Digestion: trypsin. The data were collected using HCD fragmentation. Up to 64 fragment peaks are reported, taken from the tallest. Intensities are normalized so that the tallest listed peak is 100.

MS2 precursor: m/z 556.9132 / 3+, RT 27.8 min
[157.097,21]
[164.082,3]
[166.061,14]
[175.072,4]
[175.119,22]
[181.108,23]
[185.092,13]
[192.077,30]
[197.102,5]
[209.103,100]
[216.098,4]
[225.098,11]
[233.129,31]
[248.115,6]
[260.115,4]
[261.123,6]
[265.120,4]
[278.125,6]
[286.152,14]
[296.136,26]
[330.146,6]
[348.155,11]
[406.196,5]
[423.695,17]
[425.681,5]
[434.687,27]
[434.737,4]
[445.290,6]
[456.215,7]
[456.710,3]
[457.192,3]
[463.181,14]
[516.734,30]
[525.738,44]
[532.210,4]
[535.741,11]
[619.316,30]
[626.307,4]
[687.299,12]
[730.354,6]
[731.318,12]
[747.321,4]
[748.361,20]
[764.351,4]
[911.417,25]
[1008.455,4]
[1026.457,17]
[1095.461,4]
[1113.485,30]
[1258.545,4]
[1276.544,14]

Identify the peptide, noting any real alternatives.
AHSPYSDYEGRKDGS
ID confidence: 99%

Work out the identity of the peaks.
m/z 209.103: b(2)
m/z 233.129: PY-CO internal
m/z 1113.485: y(10)
m/z 619.316: y(6)
m/z 296.136: b(3)
m/z 911.417: y(8)
m/z 181.108: a(2)
m/z 157.097: SP-CO internal
m/z 748.361: y(7)
m/z 1026.457: y(9)
m/z 1276.544: y(11)
m/z 463.181: PYSD internal
m/z 185.092: SP internal
m/z 687.299: y(12)++
m/z 225.098: HS internal
m/z 348.155: SPY internal
m/z 456.215: y(8)++
m/z 261.123: PY internal
m/z 278.125: b(3)-H2O
m/z 330.146: SPY-H2O internal
m/z 730.354: y(7)-H2O
m/z 406.196: y(4)
m/z 197.102: HS-CO internal
m/z 1258.545: y(11)-H2O
m/z 1095.461: y(10)-H2O
m/z 1008.455: y(9)-H2O

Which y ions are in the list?
y4, y6, y7, y8, y9, y10, y11 and y12.

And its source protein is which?
G protein-coupled receptor class C group 5 member A (GPRC5A, A0A9L0SHC6), residues 363 to 377.

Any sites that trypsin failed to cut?
2; cleavage was missed after R11 and K12.